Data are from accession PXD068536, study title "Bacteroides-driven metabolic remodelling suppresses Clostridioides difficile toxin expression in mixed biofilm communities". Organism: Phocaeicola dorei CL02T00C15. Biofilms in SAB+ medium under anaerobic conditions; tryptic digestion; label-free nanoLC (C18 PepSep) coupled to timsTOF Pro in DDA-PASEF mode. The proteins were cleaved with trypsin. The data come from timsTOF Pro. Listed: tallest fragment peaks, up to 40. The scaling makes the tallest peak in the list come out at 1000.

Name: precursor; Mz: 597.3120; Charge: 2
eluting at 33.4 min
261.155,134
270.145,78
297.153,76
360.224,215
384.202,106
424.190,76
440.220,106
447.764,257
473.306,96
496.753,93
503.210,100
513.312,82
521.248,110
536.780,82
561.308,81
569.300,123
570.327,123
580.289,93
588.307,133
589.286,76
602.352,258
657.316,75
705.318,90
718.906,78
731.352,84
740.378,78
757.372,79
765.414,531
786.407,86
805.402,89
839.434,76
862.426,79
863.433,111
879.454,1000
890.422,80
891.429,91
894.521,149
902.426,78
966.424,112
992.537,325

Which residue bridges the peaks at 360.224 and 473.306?
Taking the difference yields 113.082, in agreement with leucine or isoleucine (L/I), residue mass 113.084.

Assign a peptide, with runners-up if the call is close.
NSINYELVNK [99%]

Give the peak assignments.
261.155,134 y2
270.145,78 ?
297.153,76 b3-18
360.224,215 y3
384.202,106 ?
424.190,76 ?
440.220,106 ?
447.764,257 ?
473.306,96 y4
496.753,93 ?
503.210,100 ?
513.312,82 ?
521.248,110 ?
536.780,82 ?
561.308,81 ?
569.300,123 ?
570.327,123 ?
580.289,93 ?
588.307,133 precursor-18^2
589.286,76 ?
602.352,258 y5
657.316,75 ?
705.318,90 ?
718.906,78 ?
731.352,84 ?
740.378,78 ?
757.372,79 ?
765.414,531 y6
786.407,86 ?
805.402,89 ?
839.434,76 ?
862.426,79 y7-17
863.433,111 ?
879.454,1000 y7
890.422,80 ?
891.429,91 ?
894.521,149 ?
902.426,78 ?
966.424,112 ?
992.537,325 y8

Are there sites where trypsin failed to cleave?
It has none.

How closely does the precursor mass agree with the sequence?
By calculation the m/z is 597.3117, which means an error of +0.5 ppm.

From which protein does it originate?
3-phosphoglycerate dehydrogenase (FSA04_09250, A0A5C6L833), residues 203 to 212 (other genes whose proteins hold it: 2).